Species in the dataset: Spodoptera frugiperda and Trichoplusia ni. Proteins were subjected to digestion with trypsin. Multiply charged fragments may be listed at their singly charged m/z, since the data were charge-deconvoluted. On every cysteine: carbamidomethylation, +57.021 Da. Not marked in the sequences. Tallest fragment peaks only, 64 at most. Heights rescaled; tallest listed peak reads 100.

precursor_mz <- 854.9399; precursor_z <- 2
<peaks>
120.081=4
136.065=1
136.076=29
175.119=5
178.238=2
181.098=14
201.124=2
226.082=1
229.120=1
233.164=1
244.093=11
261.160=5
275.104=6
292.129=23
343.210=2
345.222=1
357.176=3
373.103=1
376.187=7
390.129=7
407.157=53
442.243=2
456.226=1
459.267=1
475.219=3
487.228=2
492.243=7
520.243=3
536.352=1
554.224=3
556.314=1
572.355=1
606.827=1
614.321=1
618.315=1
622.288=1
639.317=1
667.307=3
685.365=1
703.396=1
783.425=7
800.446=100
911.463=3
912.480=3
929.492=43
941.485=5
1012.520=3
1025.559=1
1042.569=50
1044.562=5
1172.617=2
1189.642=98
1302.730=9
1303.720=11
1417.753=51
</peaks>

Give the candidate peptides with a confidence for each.
1. YQDIFLEPMLNGLR	almost certain, 99%

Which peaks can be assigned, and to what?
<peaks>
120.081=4 imm(F)
136.065=1 ?
136.076=29 imm(Y)
175.119=5 y1
178.238=2 ?
181.098=14 ?
201.124=2 DI-CO internal
226.082=1 ?
229.120=1 DI internal
233.164=1 IF-CO internal
244.093=11 QD internal
261.160=5 IF internal
275.104=6 b2-NH3
292.129=23 b2
343.210=2 ?
345.222=1 y3
357.176=3 QDI internal
373.103=1 ?
376.187=7 DIF internal
390.129=7 b3-NH3
407.157=53 b3
442.243=2 y4-NH3
456.226=1 PMLN internal
459.267=1 y4
475.219=3 ?
487.228=2 ?
492.243=7 a4
520.243=3 b4
536.352=1 ?
554.224=3 ?
556.314=1 ?
572.355=1 y5
606.827=1 ?
614.321=1 ?
618.315=1 ?
622.288=1 ?
639.317=1 a5
667.307=3 b5
685.365=1 ?
703.396=1 y6
783.425=7 y7-NH3
800.446=100 y7
911.463=3 y8-H2O
912.480=3 ?
929.492=43 y8
941.485=5 ?
1012.520=3 ?
1025.559=1 y9-NH3
1042.569=50 y9
1044.562=5 ?
1172.617=2 y10-NH3
1189.642=98 y10
1302.730=9 y11
1303.720=11 ?
1417.753=51 y12
</peaks>

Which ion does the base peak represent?
m/z 800.446, ion y7, the last 7 residues (PMLNGLR), charge 1+.

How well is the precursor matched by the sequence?
theoretical_mz=854.9400; error=-0.1 ppm.

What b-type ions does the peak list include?
b2, b3, b4 and b5.

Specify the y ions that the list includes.
y1, y3, y4, y5, y6, y7, y8, y9, y10, y11 and y12.